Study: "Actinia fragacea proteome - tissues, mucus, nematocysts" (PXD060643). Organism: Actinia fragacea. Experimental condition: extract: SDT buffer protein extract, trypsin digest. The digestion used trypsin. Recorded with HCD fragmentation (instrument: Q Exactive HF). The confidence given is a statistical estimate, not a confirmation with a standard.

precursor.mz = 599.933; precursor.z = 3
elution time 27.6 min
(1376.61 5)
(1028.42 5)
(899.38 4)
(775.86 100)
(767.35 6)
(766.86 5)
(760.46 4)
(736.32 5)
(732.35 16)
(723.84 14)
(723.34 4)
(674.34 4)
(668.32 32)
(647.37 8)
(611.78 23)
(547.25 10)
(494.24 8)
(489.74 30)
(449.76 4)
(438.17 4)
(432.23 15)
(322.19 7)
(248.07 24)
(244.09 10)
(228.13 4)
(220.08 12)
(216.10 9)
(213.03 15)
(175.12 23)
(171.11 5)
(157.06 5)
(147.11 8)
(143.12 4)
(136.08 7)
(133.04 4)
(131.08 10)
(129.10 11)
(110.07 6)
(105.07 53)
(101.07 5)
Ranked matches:
1) SC[Carbamidomethyl]SQLEDDRNVGFDR	0.99
Theoretical neutral mass: 1796.7748 Da
Share of listed intensity explained: 64%
Source protein: ZP domain-containing protein-like isoform X1 (LOC116301747, A0A6P8IIX6)
Location: 281-295
Order not fixed by the main ion series: S1-C2, R9-V11, G12-D14
Peak annotations:
- 175.12: y1
- 494.24: y4
- 432.23: y7^2+
- 489.74: y8^2+
- 547.25: y9^2+
- 611.78: y10^2+
- 668.32: y11^2+
- 732.35: y12^2+
- 775.86: y13^2+
- 248.07: b2
- 723.34: y12-H2O^2+
- 723.84: y12-NH3^2+
- 766.86: y13-H2O^2+
- 767.35: y13-NH3^2+
- 220.08: a2
- 216.10: SQ internal
- 101.07: immonium Q
- 133.04: immonium C(cam)